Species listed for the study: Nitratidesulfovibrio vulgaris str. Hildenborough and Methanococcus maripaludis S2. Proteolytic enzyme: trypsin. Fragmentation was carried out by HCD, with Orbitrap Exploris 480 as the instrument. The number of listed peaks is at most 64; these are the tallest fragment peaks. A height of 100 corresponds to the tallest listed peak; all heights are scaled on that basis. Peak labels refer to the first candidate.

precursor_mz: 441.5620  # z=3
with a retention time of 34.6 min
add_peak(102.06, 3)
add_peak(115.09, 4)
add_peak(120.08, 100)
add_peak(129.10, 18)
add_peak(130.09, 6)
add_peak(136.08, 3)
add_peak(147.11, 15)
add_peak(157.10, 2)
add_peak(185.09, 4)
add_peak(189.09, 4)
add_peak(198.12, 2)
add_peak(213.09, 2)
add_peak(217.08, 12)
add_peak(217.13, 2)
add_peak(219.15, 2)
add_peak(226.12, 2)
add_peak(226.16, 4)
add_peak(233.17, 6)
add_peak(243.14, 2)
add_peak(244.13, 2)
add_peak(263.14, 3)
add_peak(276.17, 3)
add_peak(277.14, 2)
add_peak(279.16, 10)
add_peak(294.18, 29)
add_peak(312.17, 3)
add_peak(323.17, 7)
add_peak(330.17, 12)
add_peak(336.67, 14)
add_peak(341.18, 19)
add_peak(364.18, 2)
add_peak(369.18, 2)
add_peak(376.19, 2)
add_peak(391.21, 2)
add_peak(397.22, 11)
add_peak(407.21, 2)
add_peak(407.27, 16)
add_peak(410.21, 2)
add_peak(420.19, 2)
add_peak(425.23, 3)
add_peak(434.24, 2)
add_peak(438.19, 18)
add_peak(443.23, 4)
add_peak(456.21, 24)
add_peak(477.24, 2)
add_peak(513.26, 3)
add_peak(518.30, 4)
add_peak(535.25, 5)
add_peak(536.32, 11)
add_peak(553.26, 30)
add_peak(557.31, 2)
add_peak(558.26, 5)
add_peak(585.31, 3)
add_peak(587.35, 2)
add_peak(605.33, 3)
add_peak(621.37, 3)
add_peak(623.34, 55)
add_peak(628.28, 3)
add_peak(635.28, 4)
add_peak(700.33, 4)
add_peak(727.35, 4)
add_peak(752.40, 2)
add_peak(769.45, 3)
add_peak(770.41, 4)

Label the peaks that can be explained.
ion	m/z
y1 +K	147.11
y2 +F	294.18
y3 +I	407.27
y4 +E	536.32
y5 +S	623.34
y5(2+)	312.17
y6 +F	770.41
y7(2+) +P	434.24
b2 +DP	213.09
b3 +K	341.18
b4 +D	456.21
b5 +P	553.26
b5(2+)	277.14
b6 +F	700.33
y1-H2O	129.10
y1-NH3	130.09
y2-H2O	276.17
y4-H2O	518.30
y5-H2O	605.33
y6-H2O	752.40
b3-H2O	323.17
b5-H2O	535.25
a2	185.09
int(SE-CO)	189.09
int(SE)	217.08
int(PK)	226.16
int(EI)	243.14
int(KD)	244.13
int(SEI)	330.17
int(FSEI)	477.24
int(PKDPF)	585.31
imm. E	102.06
imm. F	120.08

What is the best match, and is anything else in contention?
DPKDPFSEIFK (secure)

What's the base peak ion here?
m/z 120.08 = imm. F; the immonium ion of phenylalanine.

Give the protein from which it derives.
Heat shock protein Hsp20 (hsp20, Q6LZE5, Methanococcus maripaludis), residues 5 to 15.